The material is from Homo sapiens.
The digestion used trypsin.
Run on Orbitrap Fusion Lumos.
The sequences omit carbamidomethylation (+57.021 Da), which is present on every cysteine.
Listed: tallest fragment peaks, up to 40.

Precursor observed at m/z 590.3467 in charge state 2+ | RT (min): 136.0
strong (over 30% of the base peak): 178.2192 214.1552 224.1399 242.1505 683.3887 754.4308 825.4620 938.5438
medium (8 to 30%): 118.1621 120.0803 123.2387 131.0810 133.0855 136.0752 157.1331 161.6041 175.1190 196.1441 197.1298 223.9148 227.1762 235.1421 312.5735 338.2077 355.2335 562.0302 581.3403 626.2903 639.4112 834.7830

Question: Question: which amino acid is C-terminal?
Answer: R, arginine.

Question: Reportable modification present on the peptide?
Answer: Negative.

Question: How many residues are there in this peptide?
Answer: Length: 10 residues.

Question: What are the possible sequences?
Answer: QLLAAFTIFR (prob. 0.99)

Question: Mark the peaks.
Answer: 175.1190 [y1]; 683.3887 [y5]; 754.4308 [y6]; 825.4620 [y7]; 938.5438 [y8]; 242.1505 [b2]; 355.2335 [b3]; 224.1399 [b2-H2O]; 338.2077 [b3-NH3]; 214.1552 [a2]; 581.3403 [precursor-H2O²⁺]; 227.1762 [LL internal]; 120.0803 [F immonium]

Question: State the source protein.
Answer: Spectrin beta chain, non-erythrocytic 5 (SPTBN5, Q9NRC6), residues 343 to 352.

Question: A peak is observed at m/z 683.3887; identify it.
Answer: The peak at m/z 683.3887 comes from y5, that is, the last 5 residues (FTIFR), charge 1+.

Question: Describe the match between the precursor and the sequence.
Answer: The computed m/z is 590.3479; the error is therefore -2.0 ppm.